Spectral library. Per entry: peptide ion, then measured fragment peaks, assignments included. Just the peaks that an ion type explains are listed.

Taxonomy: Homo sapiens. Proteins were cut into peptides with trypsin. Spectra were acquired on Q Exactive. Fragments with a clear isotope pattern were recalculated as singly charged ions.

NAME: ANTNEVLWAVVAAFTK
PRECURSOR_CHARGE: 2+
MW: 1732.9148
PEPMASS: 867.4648
mass/charge   Rel. Int.         ion
===================================
    129.103          16    y(1)-H2O
    147.113          12        y(1)
    159.091          13  immonium W
    169.061          13    b(2)-NH3
    186.087          38        b(2)
    198.086          17 internal NT-H2O
    216.098          21 internal NT
    244.092          23 internal NE
    248.160          18        y(2)
    270.183          14 internal AVV
    345.140          14 internal TNE
    395.225          17        y(3)
    466.266          20        y(4)
    512.211          15    b(5)-H2O
    537.301          39        y(5)
    636.371          25        y(6)
    806.475          56        y(8)
    992.557         100        y(9)
   1105.641          74       y(10)
$$$$
Match confidence: firm, 99%